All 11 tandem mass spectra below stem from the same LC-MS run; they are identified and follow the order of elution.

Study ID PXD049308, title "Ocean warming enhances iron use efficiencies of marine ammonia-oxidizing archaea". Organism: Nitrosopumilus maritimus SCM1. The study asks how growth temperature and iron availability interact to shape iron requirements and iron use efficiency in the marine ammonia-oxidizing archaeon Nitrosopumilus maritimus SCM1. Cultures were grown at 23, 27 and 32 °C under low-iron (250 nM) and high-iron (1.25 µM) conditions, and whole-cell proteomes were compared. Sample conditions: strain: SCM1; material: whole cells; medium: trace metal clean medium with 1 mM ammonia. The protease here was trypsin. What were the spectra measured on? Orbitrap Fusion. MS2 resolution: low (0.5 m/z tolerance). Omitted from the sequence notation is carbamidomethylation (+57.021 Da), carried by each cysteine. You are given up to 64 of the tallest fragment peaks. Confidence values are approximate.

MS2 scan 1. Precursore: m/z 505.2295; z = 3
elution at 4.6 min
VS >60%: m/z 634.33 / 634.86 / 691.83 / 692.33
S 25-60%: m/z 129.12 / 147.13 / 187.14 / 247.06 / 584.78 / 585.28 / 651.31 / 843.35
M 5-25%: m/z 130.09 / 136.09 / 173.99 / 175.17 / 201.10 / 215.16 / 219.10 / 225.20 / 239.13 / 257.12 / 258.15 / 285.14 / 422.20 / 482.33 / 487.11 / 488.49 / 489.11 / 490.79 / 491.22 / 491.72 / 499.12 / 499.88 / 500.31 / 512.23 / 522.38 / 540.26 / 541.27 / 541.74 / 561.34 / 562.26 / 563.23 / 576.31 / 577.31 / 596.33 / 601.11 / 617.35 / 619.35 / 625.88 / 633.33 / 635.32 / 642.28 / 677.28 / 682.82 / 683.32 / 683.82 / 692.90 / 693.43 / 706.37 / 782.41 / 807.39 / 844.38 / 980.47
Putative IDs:
1) MDVSTHHETNSQK	0.99
PTMs: none
Bonds covered: 9 of 12
Taxon: Nitrosopumilus maritimus
Measured neutral mass: 1512.667 Da
Assignments: y(12)^2 691.83, y(11)^2 634.33, y(10)^2 584.78, y(1)-H2O 129.12, y(7) 843.35, b(2) 247.06, y(1) 147.13, y(6) 706.37, a(2) 219.10, y(8)^2 490.79, y(7)+i 844.38, y(9)^2 541.27, y(5) 577.31, y(7)^2 422.20, y(8) 980.47, y(2)-H2O 257.12

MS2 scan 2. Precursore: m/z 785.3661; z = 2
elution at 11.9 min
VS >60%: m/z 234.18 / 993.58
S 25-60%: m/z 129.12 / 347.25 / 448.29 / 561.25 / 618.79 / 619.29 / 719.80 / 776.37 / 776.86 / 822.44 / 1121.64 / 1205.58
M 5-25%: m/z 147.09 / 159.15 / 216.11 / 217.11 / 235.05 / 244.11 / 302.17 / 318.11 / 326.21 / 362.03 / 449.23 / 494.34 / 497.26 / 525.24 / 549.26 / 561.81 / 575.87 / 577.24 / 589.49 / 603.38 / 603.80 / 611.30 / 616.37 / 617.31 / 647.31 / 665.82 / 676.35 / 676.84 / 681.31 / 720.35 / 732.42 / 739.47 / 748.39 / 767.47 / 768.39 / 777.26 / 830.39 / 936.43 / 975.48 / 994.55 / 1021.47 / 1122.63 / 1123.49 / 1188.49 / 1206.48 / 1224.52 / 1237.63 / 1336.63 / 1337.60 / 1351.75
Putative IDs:
1) MSDDKGNSWTTISK	0.99
PTMs: none
Bonds covered: 12 of 13
Taxon: Nitrosopumilus maritimus
Measured neutral mass: 1568.718 Da
Assignments: y(9) 993.58, y(2) 234.18, y(10) 1121.64, y(1)-H2O 129.12, y(13)^2 719.80, y(11)^2 618.79, b(11)-H2O 1205.58, parent-H2O^2 776.37, y(7) 822.44, y(3) 347.25, y(4) 448.29, y(12)^2 676.35, y(10)+i 1122.63, y(1) 147.09, y(9)^2 497.26, b(9) 1021.47, y(9)+i 994.55, b(12) 1336.63, a(5) or y(5) 549.26, y(9)-H2O 975.48, b(6)-H2O 616.37, b(7) 748.39, y(12) 1351.75, Imm-W 159.15, y(8) 936.43, b(5) 577.24

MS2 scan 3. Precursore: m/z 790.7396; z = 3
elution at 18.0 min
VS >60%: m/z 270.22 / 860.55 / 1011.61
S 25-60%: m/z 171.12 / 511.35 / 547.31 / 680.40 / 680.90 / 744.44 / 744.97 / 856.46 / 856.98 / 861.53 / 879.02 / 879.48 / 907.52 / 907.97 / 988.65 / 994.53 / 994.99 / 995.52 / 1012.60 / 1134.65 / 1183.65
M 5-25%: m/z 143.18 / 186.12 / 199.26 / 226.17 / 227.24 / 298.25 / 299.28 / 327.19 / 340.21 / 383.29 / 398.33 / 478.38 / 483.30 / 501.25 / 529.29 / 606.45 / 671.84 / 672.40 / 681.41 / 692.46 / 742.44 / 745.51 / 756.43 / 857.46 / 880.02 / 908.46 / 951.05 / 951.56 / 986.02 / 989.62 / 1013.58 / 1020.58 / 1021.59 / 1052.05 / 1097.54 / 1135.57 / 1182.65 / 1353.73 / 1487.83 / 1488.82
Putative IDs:
1) GIVLSSGPGDPQNCPATIETTKK	0.90
PTMs: only the fixed ones
Bonds covered: 9 of 22
Taxon: Nitrosopumilus maritimus
Measured neutral mass: 2369.197 Da
Assignments: b(3) 270.22, y(13)^2 744.44, y(19)^2 994.53, y(9) 988.65, y(17)^2 907.52, b(2) 171.12, y(16)^2 879.02, y(13) 1487.83, y(13)+i 1488.82, y(18)^2 951.05, a(2) 143.18, b(4) 383.29, y(5) 606.45, y(9)+i 989.62

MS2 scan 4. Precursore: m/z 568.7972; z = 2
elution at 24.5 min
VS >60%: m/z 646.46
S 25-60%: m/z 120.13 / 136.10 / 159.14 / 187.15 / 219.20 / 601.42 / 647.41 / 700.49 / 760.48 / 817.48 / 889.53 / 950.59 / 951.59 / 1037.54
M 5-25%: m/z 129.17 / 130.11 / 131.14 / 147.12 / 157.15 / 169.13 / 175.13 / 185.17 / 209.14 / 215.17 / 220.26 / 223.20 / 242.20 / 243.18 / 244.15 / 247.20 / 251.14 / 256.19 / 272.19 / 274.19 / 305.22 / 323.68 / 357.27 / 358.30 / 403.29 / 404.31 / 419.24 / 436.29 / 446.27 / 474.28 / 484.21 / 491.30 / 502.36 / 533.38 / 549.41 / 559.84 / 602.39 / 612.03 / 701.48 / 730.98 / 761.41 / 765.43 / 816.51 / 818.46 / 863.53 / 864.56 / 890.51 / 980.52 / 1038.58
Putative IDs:
1) VGYGNPLFNR	0.99
PTMs: none
Bonds covered: 8 of 9
Taxon: Nitrosopumilus maritimus
Measured neutral mass: 1135.580 Da
Assignments: y(5) 646.46, Imm-Y 136.10, y(7) 817.48, Imm-F 120.13, y(5)+i 647.41, y(9) 1037.54, y(6) 760.48, y(7)+i 818.46, y(9)+i 1038.58, a(2) 129.17, y(3) 436.29, y(8) 980.52, y(6)+i 761.41, b(5)-NH3 474.28, b(2) 157.15, y(1) 175.13, y(2)-NH3 272.19, y(4) 549.41, y(3)-NH3 419.24, parent-H2O^2 559.84, b(5) 491.30

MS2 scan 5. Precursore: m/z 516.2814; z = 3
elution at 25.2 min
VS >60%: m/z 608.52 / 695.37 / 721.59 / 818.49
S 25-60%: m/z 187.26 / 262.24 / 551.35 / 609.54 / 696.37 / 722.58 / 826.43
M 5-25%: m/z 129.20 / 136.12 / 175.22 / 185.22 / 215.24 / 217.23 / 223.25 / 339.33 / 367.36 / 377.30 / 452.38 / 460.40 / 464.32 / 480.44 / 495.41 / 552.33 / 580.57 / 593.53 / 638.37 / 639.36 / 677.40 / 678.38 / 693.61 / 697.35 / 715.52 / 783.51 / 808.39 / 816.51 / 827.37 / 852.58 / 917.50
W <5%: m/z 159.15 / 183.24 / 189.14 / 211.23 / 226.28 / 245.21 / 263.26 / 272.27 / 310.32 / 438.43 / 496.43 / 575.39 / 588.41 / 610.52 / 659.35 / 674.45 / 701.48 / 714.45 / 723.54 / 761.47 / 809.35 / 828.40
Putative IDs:
1) KPLVGIIMGSSSDSR	0.99
PTMs: none
Bonds covered: 13 of 14
Taxon: Nitrosopumilus maritimus
Measured neutral mass: 1545.822 Da
Assignments: y(7) 695.37, b(6) 608.52, b(7) 721.59, y(8) 826.43, y(2) 262.24, y(7)+i 696.37, b(7)+i 722.58, b(6)+i 609.54, y(5) 551.35, y(6) 638.37, y(4) 464.32, y(7)-H2O 677.40, y(8)+i 827.37, b(5) 495.41, b(3) 339.33, y(8)-H2O 808.39, y(1) 175.22, y(6)+i 639.36, b(8) 852.58, y(3) 377.30, y(5)+i 552.33, b(4) 438.43, y(3)^2 189.14, b(5)+i 496.43, y(2)-NH3 245.21, b(2) 226.28

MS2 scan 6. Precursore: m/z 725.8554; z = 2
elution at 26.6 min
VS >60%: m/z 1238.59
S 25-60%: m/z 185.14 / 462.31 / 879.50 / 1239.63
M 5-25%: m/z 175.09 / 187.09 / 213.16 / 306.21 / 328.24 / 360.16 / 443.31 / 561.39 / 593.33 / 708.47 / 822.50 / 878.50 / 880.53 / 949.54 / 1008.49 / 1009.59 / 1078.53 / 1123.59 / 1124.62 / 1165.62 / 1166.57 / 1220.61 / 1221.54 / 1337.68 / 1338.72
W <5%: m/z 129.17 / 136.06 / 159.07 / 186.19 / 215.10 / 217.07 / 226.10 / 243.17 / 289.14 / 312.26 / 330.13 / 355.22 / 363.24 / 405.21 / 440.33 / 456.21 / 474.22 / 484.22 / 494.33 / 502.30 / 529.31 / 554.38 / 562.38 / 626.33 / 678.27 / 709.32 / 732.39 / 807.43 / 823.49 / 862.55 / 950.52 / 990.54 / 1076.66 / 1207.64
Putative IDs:
1) IVDDEGNFVGVMR	0.99
PTMs: none
Bonds covered: 12 of 12
Taxon: Nitrosopumilus maritimus
Measured neutral mass: 1449.696 Da
Assignments: y(11) 1238.59, a(2) 185.14, y(11)+i 1239.63, y(8) 879.50, y(4) 462.31, b(2) 213.16, y(9) 1008.49, y(10) 1123.59, y(8)+i 880.53, y(6) 708.47, y(10)+i 1124.62, y(5) 561.39, y(2) 306.21, y(9)+i 1009.59, y(7) 822.50, b(3) 328.24, y(12) 1337.68, y(12)+i 1338.72, y(1) 175.09, b(4) 443.31, y(11)-H2O 1220.61, y(6)+i 709.32, b(5)-H2O 554.38, y(7)+i 823.49, y(3) 405.21, y(9)-H2O 990.54, y(8)^2 440.33, y(2)-NH3 289.14

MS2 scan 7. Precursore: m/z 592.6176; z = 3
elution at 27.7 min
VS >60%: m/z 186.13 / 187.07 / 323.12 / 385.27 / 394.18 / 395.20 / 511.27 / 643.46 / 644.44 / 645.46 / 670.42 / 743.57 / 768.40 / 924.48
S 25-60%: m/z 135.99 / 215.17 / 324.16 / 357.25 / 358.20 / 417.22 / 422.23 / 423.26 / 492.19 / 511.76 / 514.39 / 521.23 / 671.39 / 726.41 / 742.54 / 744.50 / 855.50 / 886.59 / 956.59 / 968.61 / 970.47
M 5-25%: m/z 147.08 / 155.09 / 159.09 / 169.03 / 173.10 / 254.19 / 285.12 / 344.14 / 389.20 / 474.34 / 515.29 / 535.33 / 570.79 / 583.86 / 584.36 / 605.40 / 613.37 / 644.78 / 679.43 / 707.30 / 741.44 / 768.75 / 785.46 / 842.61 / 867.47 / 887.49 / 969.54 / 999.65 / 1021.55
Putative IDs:
1) NDQYWVDGQGVEPIR	0.90
PTMs: none
Bonds covered: 9 of 14
Taxon: Nitrosopumilus maritimus
Measured neutral mass: 1774.831 Da
Assignments: y(6) 670.42, y(3) 385.27, y(4) 514.39, b(3) 358.20, Imm-Y 135.99, b(4) 521.23, y(6)+i 671.39, y(8) 855.50, y(9) 970.47, y(10)^2 535.33, y(4)+i 515.29, y(5) 613.37, b(5) 707.30, Imm-W 159.09

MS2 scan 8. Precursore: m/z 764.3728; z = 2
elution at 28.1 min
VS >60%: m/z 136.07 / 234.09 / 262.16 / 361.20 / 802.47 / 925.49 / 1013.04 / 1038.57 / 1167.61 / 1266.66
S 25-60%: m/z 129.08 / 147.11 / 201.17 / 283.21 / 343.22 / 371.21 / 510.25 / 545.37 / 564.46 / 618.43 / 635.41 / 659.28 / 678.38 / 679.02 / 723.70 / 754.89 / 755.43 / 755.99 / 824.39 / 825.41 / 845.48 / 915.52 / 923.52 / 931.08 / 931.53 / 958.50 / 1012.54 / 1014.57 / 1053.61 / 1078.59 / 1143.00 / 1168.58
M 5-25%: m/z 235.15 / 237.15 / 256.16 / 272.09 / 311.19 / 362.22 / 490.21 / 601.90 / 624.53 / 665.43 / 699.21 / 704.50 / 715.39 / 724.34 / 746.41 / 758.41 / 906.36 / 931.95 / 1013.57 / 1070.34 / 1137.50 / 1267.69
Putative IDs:
1) NFVEITGQETFDK	0.99
PTMs: none
Bonds covered: 7 of 12
Taxon: Nitrosopumilus maritimus
Measured neutral mass: 1526.731 Da
Assignments: a(2) 234.09, y(10) 1167.61, b(3) 361.20, y(11) 1266.66, y(8) 925.49, y(2) or b(2) 262.16, y(9) 1038.57, y(1) 147.11, y(7) 824.39, y(4) 510.25, parent-H2O^2 755.43, y(10)+i 1168.58, b(3)-H2O 343.22, y(1)-H2O 129.08, b(4) 490.21, b(6) 704.50, b(3)+i 362.22, y(11)+i 1267.69

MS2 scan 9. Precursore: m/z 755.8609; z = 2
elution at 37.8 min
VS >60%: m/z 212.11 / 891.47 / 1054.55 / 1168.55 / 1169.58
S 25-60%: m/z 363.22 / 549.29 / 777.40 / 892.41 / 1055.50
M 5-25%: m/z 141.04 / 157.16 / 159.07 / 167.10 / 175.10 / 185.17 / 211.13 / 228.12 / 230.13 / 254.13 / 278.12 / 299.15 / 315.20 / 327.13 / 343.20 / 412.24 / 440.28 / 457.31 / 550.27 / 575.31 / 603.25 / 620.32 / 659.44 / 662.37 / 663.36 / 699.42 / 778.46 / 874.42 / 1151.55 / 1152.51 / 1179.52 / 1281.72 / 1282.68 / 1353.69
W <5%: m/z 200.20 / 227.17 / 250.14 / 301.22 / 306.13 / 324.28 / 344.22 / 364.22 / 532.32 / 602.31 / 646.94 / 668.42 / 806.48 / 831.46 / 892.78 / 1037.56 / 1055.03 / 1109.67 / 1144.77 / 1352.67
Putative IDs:
1) ASALNYNDIWGMR	0.99
PTMs: none
Bonds covered: 11 of 12
Taxon: Nitrosopumilus maritimus
Measured neutral mass: 1509.707 Da
Assignments: y(9) 1168.55, y(7) 891.47, y(8) 1054.55, b(3)-H2O 212.11, y(9)+i 1169.58, y(4) 549.29, y(3) 363.22, y(6) 777.40, y(7)+i 892.41, y(5) 662.37, b(3) 230.13, y(10) 1281.72, b(5)-NH3 440.28, a(4) 315.20, y(9)-NH3 1151.55, y(1) 175.10, b(5) 457.31, y(10)+i 1282.68, y(9)-NH3+i 1152.51, y(6)+i 778.46, b(4) 343.20, y(1)-H2O 157.16, b(6) 620.32, y(5)+i 663.36, y(4)+i 550.27, b(6)-NH3 603.25, b(2)-H2O 141.04, y(7)-NH3 874.42, y(2) 306.13, y(3)+i 364.22, b(6)-H2O 602.31, y(11) 1352.67, y(8)-NH3 1037.56, b(8)-H2O 831.46, y(4)-NH3 532.32

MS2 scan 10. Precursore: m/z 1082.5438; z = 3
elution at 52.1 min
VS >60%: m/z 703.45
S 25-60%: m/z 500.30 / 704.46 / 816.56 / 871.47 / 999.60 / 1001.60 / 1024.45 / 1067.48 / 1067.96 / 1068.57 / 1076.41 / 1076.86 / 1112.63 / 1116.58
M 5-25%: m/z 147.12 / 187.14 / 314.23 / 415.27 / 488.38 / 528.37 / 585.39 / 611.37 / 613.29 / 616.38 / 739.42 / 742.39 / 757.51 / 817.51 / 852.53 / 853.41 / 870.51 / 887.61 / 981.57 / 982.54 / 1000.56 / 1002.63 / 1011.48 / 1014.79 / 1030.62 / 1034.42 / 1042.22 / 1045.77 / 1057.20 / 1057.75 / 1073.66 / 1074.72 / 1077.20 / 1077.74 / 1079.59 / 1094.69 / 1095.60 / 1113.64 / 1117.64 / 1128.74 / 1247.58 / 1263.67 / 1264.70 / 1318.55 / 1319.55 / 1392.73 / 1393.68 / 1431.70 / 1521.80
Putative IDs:
1) TIAELTQIEIPESADLEEFDNAISQNNIK	0.99
PTMs: none
Bonds covered: 17 of 28
Taxon: Nitrosopumilus maritimus
Measured neutral mass: 3244.610 Da
Assignments: y(6) 703.45, y(19)^2 1067.96, b(9) 999.60, b(9)^2 or a(5) 500.30, y(9) 1001.60, y(7) 816.56, y(6)+i 704.46, y(10) 1116.58, parent-H2O^3 1076.86, b(10) 1112.63, b(10)-H2O 1094.69, y(11) 1263.67, y(4) 488.38, b(8)-H2O 852.53, b(8) 870.51, y(12) 1392.73, b(4) 415.27, b(9)-NH3 982.54, b(7) 757.51, b(9)+i 1000.56, b(7)-H2O 739.42, b(9)-H2O 981.57, b(10)+i 1113.64, b(6)-H2O 611.37, y(8) 887.61, b(5) 528.37, y(11)+i 1264.70, y(1) 147.12, y(5) 616.38, a(2) 187.14, y(7)+i 817.51, y(10)+i 1117.64, y(9)+i 1002.63, y(13) 1521.80, y(12)+i 1393.68

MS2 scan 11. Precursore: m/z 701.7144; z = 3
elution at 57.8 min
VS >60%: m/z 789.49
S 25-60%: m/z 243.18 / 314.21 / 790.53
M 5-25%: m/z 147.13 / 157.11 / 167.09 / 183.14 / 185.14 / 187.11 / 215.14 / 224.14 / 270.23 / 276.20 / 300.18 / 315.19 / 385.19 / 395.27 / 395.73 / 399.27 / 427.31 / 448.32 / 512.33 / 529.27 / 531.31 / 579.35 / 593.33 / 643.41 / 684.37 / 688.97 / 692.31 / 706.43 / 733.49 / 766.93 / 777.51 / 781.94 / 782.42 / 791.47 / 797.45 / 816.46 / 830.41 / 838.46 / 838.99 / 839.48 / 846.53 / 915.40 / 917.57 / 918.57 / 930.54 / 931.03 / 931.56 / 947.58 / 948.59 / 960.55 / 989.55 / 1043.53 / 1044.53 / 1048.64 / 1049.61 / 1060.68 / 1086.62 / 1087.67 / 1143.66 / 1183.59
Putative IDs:
1) VGLLDADIYGPSIPLMLGMK	0.99
PTMs: none
Bonds covered: 12 of 19
Taxon: Nitrosopumilus maritimus
Measured neutral mass: 2102.121 Da
Assignments: y(7) 789.49, y(7)+i 790.53, y(7)^2 395.27, y(17)^2 917.57, y(10) 1086.62, b(7) 684.37, b(2) 157.11, y(10)+i 1087.67, y(11) 1143.66, y(6) 692.31, y(4) 448.32, y(9) 989.55, b(8) 797.45, b(9) 960.55, y(1) 147.13, b(3) 270.23, y(5) 579.35, b(12)-H2O 1183.59, b(14)^2 706.43